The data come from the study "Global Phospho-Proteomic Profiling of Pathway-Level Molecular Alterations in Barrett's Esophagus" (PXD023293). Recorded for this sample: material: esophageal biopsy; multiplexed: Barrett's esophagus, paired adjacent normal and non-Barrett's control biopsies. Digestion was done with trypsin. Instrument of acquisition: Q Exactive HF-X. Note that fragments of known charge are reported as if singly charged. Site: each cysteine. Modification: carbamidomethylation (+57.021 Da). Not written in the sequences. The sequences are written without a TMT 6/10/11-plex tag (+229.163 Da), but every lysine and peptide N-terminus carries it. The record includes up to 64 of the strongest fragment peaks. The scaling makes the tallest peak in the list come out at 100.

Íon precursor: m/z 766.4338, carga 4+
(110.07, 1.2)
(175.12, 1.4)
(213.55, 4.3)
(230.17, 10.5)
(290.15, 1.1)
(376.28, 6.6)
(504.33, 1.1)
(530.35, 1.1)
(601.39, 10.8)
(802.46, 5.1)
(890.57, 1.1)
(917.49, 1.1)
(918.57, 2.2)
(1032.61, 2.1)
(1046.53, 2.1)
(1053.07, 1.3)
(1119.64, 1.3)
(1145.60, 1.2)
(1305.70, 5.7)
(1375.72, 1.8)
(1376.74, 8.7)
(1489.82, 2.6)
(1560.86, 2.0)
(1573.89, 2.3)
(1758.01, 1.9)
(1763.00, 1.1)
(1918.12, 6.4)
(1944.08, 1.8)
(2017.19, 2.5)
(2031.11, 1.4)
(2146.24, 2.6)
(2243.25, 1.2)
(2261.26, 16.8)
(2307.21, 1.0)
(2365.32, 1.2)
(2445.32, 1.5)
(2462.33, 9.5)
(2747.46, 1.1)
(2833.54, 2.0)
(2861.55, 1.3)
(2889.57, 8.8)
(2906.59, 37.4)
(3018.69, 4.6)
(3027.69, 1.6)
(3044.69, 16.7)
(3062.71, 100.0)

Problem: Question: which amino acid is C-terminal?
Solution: K = lysine.

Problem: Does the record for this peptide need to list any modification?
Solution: No.

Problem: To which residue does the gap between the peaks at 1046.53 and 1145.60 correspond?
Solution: The spacing of 99.07 matches valine (V), whose residue mass is 99.07.

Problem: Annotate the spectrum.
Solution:
  3062.71 precursor
  2261.26 b15
  601.39 y3
  230.17 cleaved tag
  2462.33 b17
  1376.74 b9
  376.28 y1
  1918.12 b12
  1305.70 b8
  802.46 y5
  2146.24 b14
  1489.82 b10
  2017.19 b13
  1573.89 y10
  918.57 b4
  1046.53 y7
  1032.61 b5
  1560.86 b11
  1758.01 y12
  1944.08 y14
  2445.32 b17-17
  2031.11 y15
  1119.64 b6
  1145.60 y8
  2243.25 b15-18
  917.49 y6
  890.57 a4
  504.33 y2

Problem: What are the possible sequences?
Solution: TKTENSGEALAKVEDSNPQK, near certain

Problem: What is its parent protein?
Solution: Thymocyte nuclear protein 1 (THYN1, Q9P016), residues 23 to 42.

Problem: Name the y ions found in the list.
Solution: y1, y2, y3, y5, y6, y7, y8, y10, y12, y14 and y15.

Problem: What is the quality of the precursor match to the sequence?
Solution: Calculation gives m/z 766.4339, hence an error of -0.2 ppm.

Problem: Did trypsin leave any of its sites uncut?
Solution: 2, after K2 and K12.